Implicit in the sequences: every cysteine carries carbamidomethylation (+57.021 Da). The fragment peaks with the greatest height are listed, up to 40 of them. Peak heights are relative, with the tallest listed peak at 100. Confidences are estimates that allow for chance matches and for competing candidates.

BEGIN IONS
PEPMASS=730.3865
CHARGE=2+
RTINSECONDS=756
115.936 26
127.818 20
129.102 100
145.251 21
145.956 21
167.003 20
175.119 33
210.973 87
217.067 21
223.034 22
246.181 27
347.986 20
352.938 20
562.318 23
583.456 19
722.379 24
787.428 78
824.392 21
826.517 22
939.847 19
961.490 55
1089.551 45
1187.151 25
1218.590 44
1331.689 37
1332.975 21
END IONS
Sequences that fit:
1. KLEQSSPQSTGAVK (0.90)
Molecular formula: C61H106N18O23
Calculated monoisotopic mass: 1458.7678 Da
Precursor mass error: -6.4 ppm
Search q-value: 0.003
Measured neutral mass: 1458.758 Da
Fragment matches:
129.10: y1-18
246.18: y2
562.32: y6
787.43: y8
961.49: y10
1089.55: y11
1218.59: y12

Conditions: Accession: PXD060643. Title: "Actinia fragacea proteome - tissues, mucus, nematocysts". Sample: Actinia fragacea. The sample: material: nematocysts; extract: SDT buffer protein extract, trypsin digest. The proteins had been digested by trypsin. Acquired on Q Exactive HF.